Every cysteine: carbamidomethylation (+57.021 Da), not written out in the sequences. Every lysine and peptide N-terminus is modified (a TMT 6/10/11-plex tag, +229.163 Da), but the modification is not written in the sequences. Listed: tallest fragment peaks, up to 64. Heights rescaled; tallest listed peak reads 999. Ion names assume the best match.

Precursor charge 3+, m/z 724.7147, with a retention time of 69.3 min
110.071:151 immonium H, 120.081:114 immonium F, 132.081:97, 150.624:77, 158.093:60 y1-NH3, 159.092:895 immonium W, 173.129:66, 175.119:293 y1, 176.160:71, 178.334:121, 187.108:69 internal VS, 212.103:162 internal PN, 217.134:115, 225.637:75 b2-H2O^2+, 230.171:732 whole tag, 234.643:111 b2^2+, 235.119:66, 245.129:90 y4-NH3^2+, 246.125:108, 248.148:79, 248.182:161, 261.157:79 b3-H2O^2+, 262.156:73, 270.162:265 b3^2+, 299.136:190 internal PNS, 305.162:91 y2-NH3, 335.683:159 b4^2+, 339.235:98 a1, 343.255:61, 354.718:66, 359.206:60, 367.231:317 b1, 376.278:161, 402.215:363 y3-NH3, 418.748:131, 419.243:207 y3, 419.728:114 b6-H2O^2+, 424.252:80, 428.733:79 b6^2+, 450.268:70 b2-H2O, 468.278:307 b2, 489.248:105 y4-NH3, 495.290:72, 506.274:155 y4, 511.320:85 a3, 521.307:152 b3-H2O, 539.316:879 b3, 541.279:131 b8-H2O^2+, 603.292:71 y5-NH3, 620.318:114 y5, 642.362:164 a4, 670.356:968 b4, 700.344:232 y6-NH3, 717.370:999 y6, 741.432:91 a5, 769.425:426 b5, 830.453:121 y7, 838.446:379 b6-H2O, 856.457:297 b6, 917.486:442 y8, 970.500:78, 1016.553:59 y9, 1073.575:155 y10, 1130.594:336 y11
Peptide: HTAMVSWGGVSIPNSPFR
Match probability: 99%
PTMs: only the fixed ones; Precursor error: +3.4 ppm; Intensity explained: 87%; Bonds covered: 16 of 17; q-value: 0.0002; Source protein: Filamin-A (FLNA, P21333); Measured neutral mass: 2171.122 Da; Order not fixed by the main ion series: P16-F17

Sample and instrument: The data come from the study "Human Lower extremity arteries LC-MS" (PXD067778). The sample originates from Homo sapiens. Peptides were generated by digestion with trypsin. Which instrument and fragmentation? TripleTOF 5600 and HCD.